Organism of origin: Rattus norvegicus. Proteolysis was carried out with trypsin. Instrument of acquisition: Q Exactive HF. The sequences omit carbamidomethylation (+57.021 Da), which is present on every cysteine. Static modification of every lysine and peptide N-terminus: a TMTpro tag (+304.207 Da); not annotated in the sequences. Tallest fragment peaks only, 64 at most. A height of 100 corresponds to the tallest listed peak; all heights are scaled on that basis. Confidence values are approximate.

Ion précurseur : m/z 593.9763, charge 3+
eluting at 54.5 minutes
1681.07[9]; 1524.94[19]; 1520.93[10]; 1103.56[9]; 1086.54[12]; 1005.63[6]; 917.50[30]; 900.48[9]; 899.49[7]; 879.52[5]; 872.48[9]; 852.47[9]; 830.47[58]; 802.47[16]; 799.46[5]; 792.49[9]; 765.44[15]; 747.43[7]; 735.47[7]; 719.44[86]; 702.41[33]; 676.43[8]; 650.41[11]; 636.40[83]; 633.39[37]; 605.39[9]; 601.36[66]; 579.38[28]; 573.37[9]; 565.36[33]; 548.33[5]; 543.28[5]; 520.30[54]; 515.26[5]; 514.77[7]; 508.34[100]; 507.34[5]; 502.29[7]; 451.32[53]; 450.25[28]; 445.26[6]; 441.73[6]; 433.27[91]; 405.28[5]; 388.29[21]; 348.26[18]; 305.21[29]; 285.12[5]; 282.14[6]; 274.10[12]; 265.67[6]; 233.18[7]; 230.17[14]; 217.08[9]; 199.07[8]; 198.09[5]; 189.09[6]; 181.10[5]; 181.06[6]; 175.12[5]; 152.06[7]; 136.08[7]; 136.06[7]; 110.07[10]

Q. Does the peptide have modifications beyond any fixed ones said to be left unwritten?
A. Yes; phosphorylation on S4.

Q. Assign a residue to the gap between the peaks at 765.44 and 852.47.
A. The two peaks differ by 87.03; this matches serine (S), residue mass 87.03.

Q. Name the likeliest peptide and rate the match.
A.
- QSLS[Phospho]QSEGAGK 0.98

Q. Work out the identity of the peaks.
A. 189.09: internal SE-CO; 199.07: internal SE-H2O; 217.08: internal SE; 274.10: internal SEG; 305.21: tag ion; 405.28: a1; 433.27: b1; 451.32: y1; 502.29: b2-H2O; 508.34: y2; 520.30: b2; 579.38: y3; 605.39: a3; 633.39: b3; 636.40: y4; 702.41: b4-H3PO4; 747.43: y5-H2O; 765.44: y5; 830.47: b5-H3PO4; 852.47: y6; 917.50: b6-H3PO4; 1103.56: b8-H3PO4